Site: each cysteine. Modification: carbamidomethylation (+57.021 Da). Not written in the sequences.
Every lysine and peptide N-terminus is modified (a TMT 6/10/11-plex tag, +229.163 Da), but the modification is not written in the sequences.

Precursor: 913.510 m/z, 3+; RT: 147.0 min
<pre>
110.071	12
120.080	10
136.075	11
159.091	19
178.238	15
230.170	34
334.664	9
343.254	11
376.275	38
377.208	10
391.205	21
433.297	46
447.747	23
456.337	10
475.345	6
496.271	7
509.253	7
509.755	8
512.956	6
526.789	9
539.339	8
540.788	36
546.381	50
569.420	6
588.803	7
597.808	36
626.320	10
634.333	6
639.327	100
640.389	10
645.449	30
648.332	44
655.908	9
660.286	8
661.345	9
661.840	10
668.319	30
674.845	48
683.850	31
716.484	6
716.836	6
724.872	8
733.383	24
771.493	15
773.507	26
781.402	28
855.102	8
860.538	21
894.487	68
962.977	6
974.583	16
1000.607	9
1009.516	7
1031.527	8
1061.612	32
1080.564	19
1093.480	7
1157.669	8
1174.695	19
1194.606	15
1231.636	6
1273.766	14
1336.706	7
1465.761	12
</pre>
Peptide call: EHGDILWNTAVVISNSGAVLGK [99%]
PTMs: only the fixed ones
Share of listed intensity explained: 78%
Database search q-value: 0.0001
From protein: CN hydrolase domain-containing protein (UPB1, A0ABI8A9B9)
Residues: 172-193
Precursor neutral mass: 2737.508 Da
Annotation:
Imm-H	110.071
Imm-W	159.091
whole tag	230.170
b4++	334.664
y1	376.275
b5++	391.205
y2	433.297
b6++	447.747
b2	496.271
b7++	540.788
y3	546.381
b8-H2O++	588.803
b8++	597.808
b9-H2O++	639.327
y4	645.449
b9++	648.332
b4	668.319
b10-H2O++	674.845
b10++	683.850
y5	716.484
b11-NH3++	724.872
b11++	733.383
y6	773.507
b5	781.402
y7	860.538
b6	894.487
y8	974.583
y9	1061.612
b7	1080.564
y10-NH3	1157.669
y10	1174.695
b8	1194.606
y11	1273.766
b11	1465.761

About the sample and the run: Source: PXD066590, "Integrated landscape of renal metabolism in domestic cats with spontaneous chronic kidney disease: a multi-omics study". The analysed material came from Felis catus. Conditions of this sample: material: kidney medulla. Proteolytic enzyme: trypsin. Acquisition instrument: Orbitrap Fusion Lumos.